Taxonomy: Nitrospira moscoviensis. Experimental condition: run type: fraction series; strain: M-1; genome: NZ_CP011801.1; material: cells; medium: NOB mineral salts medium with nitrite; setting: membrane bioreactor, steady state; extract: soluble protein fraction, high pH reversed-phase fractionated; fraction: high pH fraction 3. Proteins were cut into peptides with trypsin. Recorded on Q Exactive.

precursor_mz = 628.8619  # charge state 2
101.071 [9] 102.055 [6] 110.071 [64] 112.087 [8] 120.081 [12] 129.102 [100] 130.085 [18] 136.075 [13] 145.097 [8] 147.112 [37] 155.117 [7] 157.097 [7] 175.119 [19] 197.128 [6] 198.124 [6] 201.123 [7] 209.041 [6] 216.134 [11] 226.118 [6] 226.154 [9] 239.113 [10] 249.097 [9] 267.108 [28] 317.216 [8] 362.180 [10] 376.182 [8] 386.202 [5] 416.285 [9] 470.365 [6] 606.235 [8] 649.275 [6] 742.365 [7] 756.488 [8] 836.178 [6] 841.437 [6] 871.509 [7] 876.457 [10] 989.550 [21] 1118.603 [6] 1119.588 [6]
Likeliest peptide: KADAN[Deamidated]GIAVVGIK
Assignment confidence: 98%
Lower-ranked matches: none
Modifications: deamidation on N5 | Monoisotopic mass: 1255.7136 Da | Precursor mass error: -3.5 ppm | Backbone bonds with an ion: 6 of 12 | Source protein: UDP-2,3-diacylglucosamine pyrophosphatase (NITMOv2_3535, A0A0K2GH48) | Position in protein: 262-274 | Taxon: Nitrospira moscoviensis | Precursor neutral mass: 1255.709 Da | Order taken from the database: K1-A4, G6-A8, G11-I12
Peaks accounted for:
101.071 [9][?] 102.055 [6][?] 110.071 [64][?] 112.087 [8][?] 120.081 [12][?] 129.102 [100][y1-H2O] 130.085 [18][y1-NH3] 136.075 [13][?] 145.097 [8][?] 147.112 [37][y1] 155.117 [7][?] 157.097 [7][?] 175.119 [19][?] 197.128 [6][?] 198.124 [6][?] 201.123 [7][?] 209.041 [6][?] 216.134 [11][?] 226.118 [6][?] 226.154 [9][?] 239.113 [10][?] 249.097 [9][?] 267.108 [28][?] 317.216 [8][y3] 362.180 [10][?] 376.182 [8][?] 386.202 [5][b4] 416.285 [9][y4] 470.365 [6][?] 606.235 [8][?] 649.275 [6][?] 742.365 [7][b8] 756.488 [8][y8] 836.178 [6][?] 841.437 [6][b9] 871.509 [7][?] 876.457 [10][?] 989.550 [21][?] 1118.603 [6][?] 1119.588 [6][?]